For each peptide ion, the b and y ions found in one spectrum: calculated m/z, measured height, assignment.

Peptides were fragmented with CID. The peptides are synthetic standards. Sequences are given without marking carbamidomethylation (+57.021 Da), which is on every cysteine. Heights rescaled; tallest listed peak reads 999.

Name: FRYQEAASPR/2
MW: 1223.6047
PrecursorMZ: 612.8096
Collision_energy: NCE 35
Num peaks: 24
175.119 39 y1
251.143 11 y5^2
272.172 135 y2
304.177 214 b2
359.204 188 y3
398.193 21 b6^2
430.241 131 y4
433.711 31 b7^2
461.225 22 y8^2
467.240 101 b3
477.227 14 b8^2
501.278 964 y5
525.754 26 b9^2
539.275 110 y9^2
595.299 369 b4
630.321 280 y6
724.341 666 b5
758.379 202 y7
795.378 89 b6
866.416 335 b7
921.442 999 y8
953.448 568 b8
1050.500 91 b9
1077.544 19 y9

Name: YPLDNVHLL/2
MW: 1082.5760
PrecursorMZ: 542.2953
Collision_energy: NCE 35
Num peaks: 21
241.160 1 y4^2
245.186 117 y2
261.123 122 b2
298.182 3 y5^2
355.695 3 y6^2
374.207 49 b3
382.245 98 y3
412.237 92 y7^2
420.206 869 b7^2
460.764 999 y8^2
476.748 809 b8^2
481.313 32 y4
489.234 65 b4
595.356 89 y5
603.277 18 b5
702.346 85 b6
710.383 211 y6
823.467 405 y7
839.405 359 b7
920.520 101 y8
952.489 13 b8

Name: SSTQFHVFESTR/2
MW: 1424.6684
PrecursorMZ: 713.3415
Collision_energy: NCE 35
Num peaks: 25
276.119 30 b3
276.167 30 y2
363.199 159 y3
404.178 25 b4
438.222 57 y7^2
492.241 143 y4
511.756 61 y8^2
532.246 1 b9^2
551.246 72 b5
575.762 108 b10^2
575.786 108 y9^2
626.286 378 b11^2
626.309 378 y10^2
639.310 808 y5
688.305 257 b6
738.378 489 y6
787.373 409 b7
875.437 999 y7
934.442 104 b8
1022.505 459 y8
1063.484 191 b9
1150.516 118 b10
1150.564 118 y9
1251.564 30 b11
1251.612 30 y10

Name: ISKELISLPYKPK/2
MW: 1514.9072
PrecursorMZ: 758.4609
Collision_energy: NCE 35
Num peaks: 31
244.166 154 y2
329.218 44 b3
372.261 76 y3
373.234 20 y6^2
386.234 2 b7^2
458.261 217 b4
473.292 3 y8^2
491.303 9 b9^2
535.324 67 y4
571.345 294 b5
572.834 75 b10^2
594.355 26 y10^2
632.377 977 y5
636.882 11 b11^2
658.403 459 y11^2
684.429 615 b6
685.408 212 b12^2
701.919 337 y12^2
745.461 326 y6
771.461 143 b7
832.493 999 y7
884.545 634 b8
945.577 636 y8
981.598 21 b9
1058.661 433 y9
1144.661 76 b10
1187.703 295 y10
1272.756 333 b11
1315.798 20 y11
1369.809 8 b12
1402.830 7 y12

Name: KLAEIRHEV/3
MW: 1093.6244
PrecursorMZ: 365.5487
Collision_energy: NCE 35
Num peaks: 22
118.086 22 y1
157.115 6 b3^2
221.637 1 b4^2
242.186 14 b2
247.129 17 y2
270.648 4 y4^2
313.223 4 b3
327.190 999 y5^2
356.229 95 b6^2
384.188 9 y3
391.711 9 y6^2
424.759 108 b7^2
427.230 129 y7^2
442.266 108 b4
483.772 463 y8^2
489.280 133 b8^2
540.289 4 y4
555.350 6 b5
653.373 4 y5
711.451 2 b6
782.416 2 y6
848.510 1 b7

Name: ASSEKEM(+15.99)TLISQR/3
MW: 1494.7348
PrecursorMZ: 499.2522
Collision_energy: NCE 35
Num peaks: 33
152.092 1 y2^2
159.076 58 b2
175.119 36 y1
246.108 7 b3
252.127 49 b5^2
252.150 49 y4^2
303.178 44 y2
308.692 32 y5^2
359.216 41 y6^2
375.151 28 b4
390.166 471 b7^2
390.210 471 y3
432.734 43 y7^2
440.689 672 b8^2
497.232 1 b9^2
497.255 1 y8^2
503.246 337 b5
503.294 337 y4
561.303 52 y9^2
597.290 27 b11^2
616.378 80 y5
625.824 71 y10^2
632.289 27 b6
661.319 99 b12^2
669.340 999 y11^2
712.856 78 y12^2
717.425 105 y6
779.324 45 b7
864.461 9 y7
880.372 78 b8
993.456 50 b9
993.503 50 y8
1106.540 2 b10

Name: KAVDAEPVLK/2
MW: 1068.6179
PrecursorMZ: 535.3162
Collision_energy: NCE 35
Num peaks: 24
200.139 88 b2
243.140 13 b5^2
260.197 183 y2
293.184 2 y5^2
299.208 91 b3
307.661 4 b6^2
356.187 25 b7^2
359.265 13 y3
386.216 16 y7^2
414.235 365 b4
435.750 18 y8^2
456.318 602 y4
462.263 6 b9^2
471.269 2 y9^2
485.272 66 b5
585.361 107 y5
614.314 351 b6
656.398 635 y6
711.367 23 b7
771.425 649 y7
810.436 390 b8
870.493 828 y8
923.520 345 b9
941.530 999 y9